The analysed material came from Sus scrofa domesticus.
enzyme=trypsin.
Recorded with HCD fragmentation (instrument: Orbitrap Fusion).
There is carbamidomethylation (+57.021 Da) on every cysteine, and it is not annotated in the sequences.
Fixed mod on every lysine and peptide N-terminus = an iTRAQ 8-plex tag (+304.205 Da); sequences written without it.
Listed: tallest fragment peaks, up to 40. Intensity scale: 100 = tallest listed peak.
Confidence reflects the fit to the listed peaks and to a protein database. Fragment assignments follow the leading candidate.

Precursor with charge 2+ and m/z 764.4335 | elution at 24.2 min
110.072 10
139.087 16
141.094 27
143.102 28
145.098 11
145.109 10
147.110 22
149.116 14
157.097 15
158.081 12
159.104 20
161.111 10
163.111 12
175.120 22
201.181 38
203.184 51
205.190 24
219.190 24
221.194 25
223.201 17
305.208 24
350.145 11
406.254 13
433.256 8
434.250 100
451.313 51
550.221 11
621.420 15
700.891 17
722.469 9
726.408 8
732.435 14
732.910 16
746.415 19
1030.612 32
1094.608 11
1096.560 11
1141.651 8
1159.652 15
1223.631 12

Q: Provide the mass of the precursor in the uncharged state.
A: (m/z − 1.00728) × 2 = 1526.852 Da.

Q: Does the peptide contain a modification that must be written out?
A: Yes. What should be reported: oxidation on M3.

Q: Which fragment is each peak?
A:
y1 451.313
y3 621.420
y4 722.469
y7 1094.608
b1 434.250
y7-CH4SO 1030.612
a1 406.254
p-CH4SO^2 732.435
intact tag 305.208

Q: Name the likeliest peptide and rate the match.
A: EPM(+15.99)QTGIK
Match confidence: firm, 98%

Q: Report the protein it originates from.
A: ATP synthase F(1) complex subunit alpha, mitochondrial (ATP5F1A, P80021), residues 187 to 194 (not unique: other genes encoding it, 6).

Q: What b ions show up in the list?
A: b1.

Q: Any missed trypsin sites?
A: The peptide contains none.